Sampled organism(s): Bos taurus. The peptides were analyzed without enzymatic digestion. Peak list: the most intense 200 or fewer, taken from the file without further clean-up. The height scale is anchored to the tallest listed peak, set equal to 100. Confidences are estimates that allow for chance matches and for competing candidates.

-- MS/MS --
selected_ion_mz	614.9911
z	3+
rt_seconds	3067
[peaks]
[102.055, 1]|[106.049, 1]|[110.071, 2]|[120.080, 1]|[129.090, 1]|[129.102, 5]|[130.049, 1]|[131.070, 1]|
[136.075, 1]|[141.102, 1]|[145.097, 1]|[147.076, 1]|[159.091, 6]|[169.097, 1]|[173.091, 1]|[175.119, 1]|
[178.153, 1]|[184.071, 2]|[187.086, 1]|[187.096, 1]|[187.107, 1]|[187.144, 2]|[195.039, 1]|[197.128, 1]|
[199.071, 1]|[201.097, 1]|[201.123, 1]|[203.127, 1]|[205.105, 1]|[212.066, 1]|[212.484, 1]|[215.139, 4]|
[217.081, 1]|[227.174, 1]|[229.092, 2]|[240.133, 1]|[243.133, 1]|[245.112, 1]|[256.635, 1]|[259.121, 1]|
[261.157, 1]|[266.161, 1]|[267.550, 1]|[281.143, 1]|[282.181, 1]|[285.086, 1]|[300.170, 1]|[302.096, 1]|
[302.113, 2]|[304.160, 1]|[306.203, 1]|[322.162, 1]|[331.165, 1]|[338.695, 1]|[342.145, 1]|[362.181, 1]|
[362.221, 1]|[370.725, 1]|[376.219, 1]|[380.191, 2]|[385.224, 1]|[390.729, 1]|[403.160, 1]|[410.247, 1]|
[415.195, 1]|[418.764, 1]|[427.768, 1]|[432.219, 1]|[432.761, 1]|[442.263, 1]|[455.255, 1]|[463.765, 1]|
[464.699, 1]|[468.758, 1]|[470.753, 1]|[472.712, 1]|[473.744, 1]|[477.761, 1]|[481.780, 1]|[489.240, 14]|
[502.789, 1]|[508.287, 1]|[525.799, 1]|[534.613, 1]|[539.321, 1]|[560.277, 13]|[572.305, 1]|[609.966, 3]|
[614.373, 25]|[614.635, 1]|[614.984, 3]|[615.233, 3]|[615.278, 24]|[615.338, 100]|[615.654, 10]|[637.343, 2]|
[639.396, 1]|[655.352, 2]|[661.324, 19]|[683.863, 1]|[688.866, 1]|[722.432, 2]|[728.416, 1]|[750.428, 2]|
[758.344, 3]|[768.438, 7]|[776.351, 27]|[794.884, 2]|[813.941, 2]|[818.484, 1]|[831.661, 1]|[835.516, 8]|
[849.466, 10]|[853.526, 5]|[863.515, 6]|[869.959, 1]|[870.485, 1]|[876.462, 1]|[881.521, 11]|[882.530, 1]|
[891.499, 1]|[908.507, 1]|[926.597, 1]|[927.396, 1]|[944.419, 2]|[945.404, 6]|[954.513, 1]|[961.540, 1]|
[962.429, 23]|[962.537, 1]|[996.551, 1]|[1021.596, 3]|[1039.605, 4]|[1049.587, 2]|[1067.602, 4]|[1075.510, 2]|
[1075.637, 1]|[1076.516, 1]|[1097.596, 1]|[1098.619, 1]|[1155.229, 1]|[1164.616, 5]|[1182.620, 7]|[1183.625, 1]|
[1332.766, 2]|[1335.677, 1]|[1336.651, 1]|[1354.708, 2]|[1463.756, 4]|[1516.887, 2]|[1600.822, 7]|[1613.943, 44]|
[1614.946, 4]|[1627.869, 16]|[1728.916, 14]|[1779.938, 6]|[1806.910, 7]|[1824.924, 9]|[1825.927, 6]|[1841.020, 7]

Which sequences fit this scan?
ELHKFLIWDTAGQER
Chance of being right: 99%

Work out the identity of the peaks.
a1	102.055
immonium H	110.071
immonium F	120.080
int(TA-CO)	145.097
immonium W	159.091
int(TA)	173.091
y1	175.119
int(DT-H2O)	199.071
a2	215.139
int(DT)	217.081
int(LI)	227.174
b2	243.133
int(FL)	261.157
int(HK)	266.161
int(IW)	300.170
int(WD)	302.113
y2	304.160
y6-H2O 2+	322.162
y6 2+	331.165
b3-H2O	362.181
b3	380.191
int(WDT)	403.160
y3-NH3	415.195
y3	432.219
y8-H2O 2+	472.712
y4	489.240
b4	508.287
y5	560.277
parent 3+	614.984
b5-H2O	637.343
b5	655.352
y6	661.324
b6-H2O	750.428
y7-H2O	758.344
b6	768.438
y7	776.351
a7	853.526
b7-H2O	863.515
b7	881.521
b7 isotope	882.530
y8-H2O	944.419
y8-NH3	945.404
y8	962.429
a8	1039.605
b8-H2O	1049.587
b8	1067.602
y9	1075.510
y9 isotope	1076.516
b9-H2O	1164.616
b9	1182.620
b9 isotope	1183.625
y11	1335.677
b11	1354.708
y12	1463.756
y13	1600.822
Apparently also in the isolation window: NNPALEKLLPHIRGNVG (3+), giving b2 229.092, y8 849.466, y10 1075.637, y12 1332.766, y14 1516.887, y15 1613.943